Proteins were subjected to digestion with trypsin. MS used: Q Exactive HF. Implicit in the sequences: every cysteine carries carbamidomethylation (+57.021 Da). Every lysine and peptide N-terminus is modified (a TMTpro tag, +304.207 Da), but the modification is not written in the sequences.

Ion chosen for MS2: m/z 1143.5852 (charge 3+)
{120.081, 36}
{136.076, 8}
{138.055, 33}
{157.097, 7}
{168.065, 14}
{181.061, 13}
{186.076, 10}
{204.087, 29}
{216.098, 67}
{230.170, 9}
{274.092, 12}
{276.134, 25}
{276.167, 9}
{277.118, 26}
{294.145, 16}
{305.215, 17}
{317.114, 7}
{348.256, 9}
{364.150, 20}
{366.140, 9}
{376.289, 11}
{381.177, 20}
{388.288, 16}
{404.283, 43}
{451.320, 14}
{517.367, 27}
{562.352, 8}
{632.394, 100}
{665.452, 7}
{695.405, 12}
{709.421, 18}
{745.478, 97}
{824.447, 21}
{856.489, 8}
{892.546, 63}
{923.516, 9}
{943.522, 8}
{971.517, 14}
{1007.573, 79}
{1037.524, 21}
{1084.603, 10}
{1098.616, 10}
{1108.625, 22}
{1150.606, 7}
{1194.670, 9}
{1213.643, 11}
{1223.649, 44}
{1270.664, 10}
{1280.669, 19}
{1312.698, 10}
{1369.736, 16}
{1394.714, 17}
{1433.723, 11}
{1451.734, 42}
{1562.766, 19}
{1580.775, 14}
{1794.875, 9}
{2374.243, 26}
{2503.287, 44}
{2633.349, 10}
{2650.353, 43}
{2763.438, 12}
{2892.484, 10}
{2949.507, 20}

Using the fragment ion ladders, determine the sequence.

For precursor m/z 1143.5852 and charge 3+: neutral mass 3427.734 Da.

From a start of one proton (1.007), the b ions read from the N-terminal end:
b1 404.283: +403.276 = V with the terminal +304.21
b2 517.367: +113.084 = L/I
b3 632.394: +115.027 = D
b4 745.478: +113.084 = L/I
b5 892.546: +147.068 = F
b6 1007.573: +115.027 = D
b7 1108.625: +101.052 = T
b8 1223.649: +115.024 = D
b9 1280.669: +57.020 = G
b10 1394.714: +114.045 = N
b11 1451.734: +57.020 = G
b12 1580.775: +129.041 = E
b14 1794.875: +214.100 = perhaps D + V (order unknown)
b16 2374.243: +579.368 = perhaps F + K(+304.21) (order unknown)
b17 2503.287: +129.044 = E
b18 2650.353: +147.066 = F
b19 2763.438: +113.085 = L/I
b20 2892.484: +129.046 = E
b21 2949.507: +57.023 = G
Whole peptide (MH+, less water) minus the last b ion: 461.22 = a gap (residues unknown)

Together the steps give VLDLFDTDGNGE[214.100 Da][579.368 Da]EFLEG[461.22 Da], with each open stretch written as its mass. Read L as L or I.

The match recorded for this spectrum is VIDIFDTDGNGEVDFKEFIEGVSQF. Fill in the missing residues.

214.100 Da is VD, whose residues add up to 214.095.
579.368 Da is FK(tmtpro), whose residues add up to 579.371.
461.22 Da is VSQF, whose residues add up to 461.227.
Calculated mass 3427.732 Da; observed 3427.734 Da.

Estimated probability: 99%
Peak identities:
| m/z | ion |
|---|---|
| 120.081 | F immonium |
| 157.097 | int GV |
| 216.098 | int SQ |
| 276.134 | y2-H2O |
| 277.118 | y2-NH3 |
| 294.145 | y2 |
| 305.215 | tag ion |
| 364.150 | y3-NH3 |
| 376.289 | a1 |
| 381.177 | y3 |
| 404.283 | b1 |
| 517.367 | b2 |
| 562.352 | int KE |
| 632.394 | b3 |
| 695.405 | int DFK |
| 709.421 | int FKE |
| 745.478 | b4 |
| 824.447 | int DFKE |
| 856.489 | int FKEF |
| 892.546 | b5 |
| 1007.573 | b6 |
| 1108.625 | b7 |
| 1223.649 | b8 |
| 1280.669 | b9 |
| 1394.714 | b10 |
| 1433.723 | b11-H2O |
| 1451.734 | b11 |
| 1562.766 | b12-H2O |
| 1580.775 | b12 |
| 1794.875 | b14 |
| 2374.243 | b16 |
| 2503.287 | b17 |
| 2633.349 | b18-NH3 |
| 2650.353 | b18 |
| 2763.438 | b19 |
| 2892.484 | b20 |
| 2949.507 | b21 |